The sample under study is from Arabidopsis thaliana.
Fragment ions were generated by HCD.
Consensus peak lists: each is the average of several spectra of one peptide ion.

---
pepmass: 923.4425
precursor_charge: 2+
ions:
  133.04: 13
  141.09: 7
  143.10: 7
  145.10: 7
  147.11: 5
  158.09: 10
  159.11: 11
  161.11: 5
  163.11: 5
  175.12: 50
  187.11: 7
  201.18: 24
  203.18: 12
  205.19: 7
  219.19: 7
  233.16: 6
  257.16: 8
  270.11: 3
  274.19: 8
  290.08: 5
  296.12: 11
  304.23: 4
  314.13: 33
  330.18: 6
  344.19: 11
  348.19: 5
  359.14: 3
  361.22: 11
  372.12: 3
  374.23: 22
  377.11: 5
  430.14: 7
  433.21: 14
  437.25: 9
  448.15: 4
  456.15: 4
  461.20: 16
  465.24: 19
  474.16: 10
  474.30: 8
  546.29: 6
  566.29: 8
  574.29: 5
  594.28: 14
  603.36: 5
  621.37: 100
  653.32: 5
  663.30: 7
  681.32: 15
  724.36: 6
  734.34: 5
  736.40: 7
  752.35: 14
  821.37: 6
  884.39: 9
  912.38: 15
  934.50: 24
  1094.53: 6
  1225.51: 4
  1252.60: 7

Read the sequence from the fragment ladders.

The precursor sits at m/z 923.4425 with charge 2+, so the neutral mass is 1844.870 Da.

y fragments, read from the C-terminus, starting with one water and one proton (19.018):
y1 175.12: +156.10 = R
y2 274.19: +99.07 = V
y3 361.22: +87.03 = S
y4 474.30: +113.08 = L/I
y5 621.37: +147.07 = F
y6 736.40: +115.03 = D
y8 934.50: +198.10 = a gap consistent with P + T
y? 1094.53: +160.03 = a gap consistent with C + G
y? 1252.60: +158.07 = a gap consistent with A + S, or G + T
Spacing between the final y ion and MH+: 593.28 = a gap consistent with C + W, after taking off the terminal +304.21

The b ladder begins at 1.007 (a proton) and is read from the N-terminus:
b? 465.24: +464.23 = a gap consistent with C + G, after taking off the terminal +304.21
b? 594.28: +129.04 = E
b? 681.32: +87.04 = S
b? 752.35: +71.03 = A
b? 912.38: +160.03 = a gap consistent with C + G
b? 1225.51: +313.13 = residues left unassigned

Sequence with mass gaps: <464.23>ESA<160.03><198.10>DFLSVR. Mass does not tell L from I, so L stands for either.

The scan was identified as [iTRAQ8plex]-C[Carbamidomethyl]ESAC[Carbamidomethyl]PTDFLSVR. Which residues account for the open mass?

[iTRAQ8plex]-C[Carbamidomethyl] accounts for the 464.23 gap (calc. 464.236).
C[Carbamidomethyl] accounts for the 160.03 gap (calc. 160.031).
PT accounts for the 198.10 gap (calc. 198.100).
The whole peptide comes to 1844.870 Da, against 1844.870 measured.

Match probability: 0.99
Assigned peaks: 133.04 is Imm-C(cam) | 158.09 is y1-NH3 | 159.11 is int SV-CO | 175.12 is y1 | 187.11 is int SV | 257.16 is y2-NH3 | 274.19 is y2 | 296.12 is int PTD-H2O | 314.13 is int PTD | 330.18 is int FLS-H2O | 344.19 is y3-NH3 | 348.19 is int FLS | 359.14 is int C[Carbamidomethyl]PT | 361.22 is y3 | 437.25 is a1 | 448.15 is int ESAC[Carbamidomethyl] | 461.20 is int PTDF | 465.24 is b1 | 474.16 is int C[Carbamidomethyl]PTD | 474.30 is y4 | 566.29 is a2 | 574.29 is int PTDFL | 594.28 is b2 | 603.36 is y5-H2O | 621.37 is y5 | 653.32 is a3 | 663.30 is b3-H2O | 681.32 is b3 | 724.36 is a4 | 734.34 is b4-H2O | 736.40 is y6 | 752.35 is b4 | 884.39 is a5 | 912.38 is b5 | 934.50 is y8 | 1094.53 is y9 | 1225.51 is b8 | 1252.60 is y11